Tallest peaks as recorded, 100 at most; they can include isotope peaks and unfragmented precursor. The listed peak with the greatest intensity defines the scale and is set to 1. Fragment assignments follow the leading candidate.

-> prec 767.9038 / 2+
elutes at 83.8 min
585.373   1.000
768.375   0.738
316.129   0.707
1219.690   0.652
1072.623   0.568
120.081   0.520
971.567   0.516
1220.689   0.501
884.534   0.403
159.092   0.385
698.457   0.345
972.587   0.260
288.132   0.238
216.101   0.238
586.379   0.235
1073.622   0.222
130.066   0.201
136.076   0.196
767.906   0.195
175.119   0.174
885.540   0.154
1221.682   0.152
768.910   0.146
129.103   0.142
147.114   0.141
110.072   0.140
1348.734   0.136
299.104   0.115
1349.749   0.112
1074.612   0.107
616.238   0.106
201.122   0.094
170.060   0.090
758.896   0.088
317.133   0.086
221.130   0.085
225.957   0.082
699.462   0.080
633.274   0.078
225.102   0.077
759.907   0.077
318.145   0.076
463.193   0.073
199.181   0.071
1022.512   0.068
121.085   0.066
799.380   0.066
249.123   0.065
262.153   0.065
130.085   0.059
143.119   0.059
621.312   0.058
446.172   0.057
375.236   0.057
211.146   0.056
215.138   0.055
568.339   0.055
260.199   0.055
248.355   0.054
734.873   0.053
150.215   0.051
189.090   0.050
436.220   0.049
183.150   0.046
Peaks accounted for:
* 175.119 = y1 +R
* 262.153 = y2 +S
* 375.236 = y3 +L
* 585.373 = y5 +PL
* 698.457 = y6 +I
* 884.534 = y7 +W
* 971.567 = y8 +S
* 1072.623 = y9 +T
* 1219.690 = y10 +F
* 1348.734 = y11 +E
* 316.129 = b2 +WE
* 463.193 = b3 +F
* 568.339 = y5-NH3
* 633.274 = b5-H2O
* 288.132 = a2
* 758.896 = precursor-H2O^2
* 767.906 = precursor^2
* 183.150 = internal IP-CO
* 201.122 = internal LS
* 211.146 = internal IP
* 221.130 = internal FT-CO
* 249.123 = internal FT
* 120.081 = immonium F
* 159.092 = immonium W
* 121.085 = immonium F 13C
* 317.133 = b2 13C
* 586.379 = y5 13C
* 699.462 = y6 13C
* 885.540 = y7 13C
* 1073.622 = y9 13C
* 1220.689 = y10 13C
* 1221.682 = y10 13C2
* 1349.749 = y11 13C
Peptide: WEFTSWIPLLSR, 99%
PTMs: none; Calculated monoisotopic mass: 1533.7980 Da; Precursor mass error: -3.2 ppm; Intensity explained: 69%; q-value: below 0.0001

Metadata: Sample source (organism): Scophthalmus maximus. Recorded for this sample: material: liver lipid droplets; time: 48 hours post-injection; treatment: PBS injection (control). Proteins were proteolysed with trypsin. The instrument was Q Exactive HF, and the fragmentation method was HCD.